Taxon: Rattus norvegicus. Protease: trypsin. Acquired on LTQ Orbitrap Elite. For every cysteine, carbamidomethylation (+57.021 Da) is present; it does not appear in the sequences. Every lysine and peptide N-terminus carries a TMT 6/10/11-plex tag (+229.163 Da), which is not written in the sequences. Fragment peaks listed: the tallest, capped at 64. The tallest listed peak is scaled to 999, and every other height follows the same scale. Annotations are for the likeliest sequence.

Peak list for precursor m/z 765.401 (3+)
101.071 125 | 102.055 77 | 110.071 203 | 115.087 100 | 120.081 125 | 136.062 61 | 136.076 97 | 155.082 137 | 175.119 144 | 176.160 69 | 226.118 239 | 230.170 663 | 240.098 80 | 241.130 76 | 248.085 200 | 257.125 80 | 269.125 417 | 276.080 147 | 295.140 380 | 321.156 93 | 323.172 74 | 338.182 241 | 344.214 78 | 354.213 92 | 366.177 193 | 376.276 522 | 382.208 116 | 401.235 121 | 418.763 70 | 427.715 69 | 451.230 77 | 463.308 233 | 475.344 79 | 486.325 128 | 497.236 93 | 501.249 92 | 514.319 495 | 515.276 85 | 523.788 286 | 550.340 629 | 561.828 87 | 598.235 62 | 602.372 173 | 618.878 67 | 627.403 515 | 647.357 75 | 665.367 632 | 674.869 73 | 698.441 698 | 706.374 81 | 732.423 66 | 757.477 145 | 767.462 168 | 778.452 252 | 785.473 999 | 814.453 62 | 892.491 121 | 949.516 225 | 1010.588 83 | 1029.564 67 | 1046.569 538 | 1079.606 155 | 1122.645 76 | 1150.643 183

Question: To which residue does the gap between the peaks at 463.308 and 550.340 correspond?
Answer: With a residue mass of 87.032, serine (S) matches the gap of 87.032.

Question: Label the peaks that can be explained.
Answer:
376.28  y1+
463.31  y2+
550.34  y3+
665.37  y4+
778.45  y5+
892.49  y6+
949.52  y7+
1046.57  y8+
523.79  y8++
344.21  b1+
401.24  b2+
514.32  b3+
627.40  b4+
698.44  b5+
785.47  b6+
1010.59  b8+
647.36  y4-H2O+
515.28  y8-NH3++
706.37  y12-H3PO4++
767.46  b6-H2O+
1079.61  b9-H3PO4+
1150.64  b10-H3PO4+
486.33  a3+
757.48  a6+
155.08  internal PG
226.12  internal PQ
269.13  internal PGN
382.21  internal PGNL
497.24  internal PGNLD
101.07  immonium Q
230.17  intact tag

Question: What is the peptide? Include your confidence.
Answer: {"NGILASPQS[+79.9663]APGNLDSSK": "confident, 98%"}

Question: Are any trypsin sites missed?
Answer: No missed cleavages.

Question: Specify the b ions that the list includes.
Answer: b1, b2, b3, b4, b5, b6 and b8.

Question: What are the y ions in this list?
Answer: y1, y2, y3, y4, y5, y6, y7 and y8.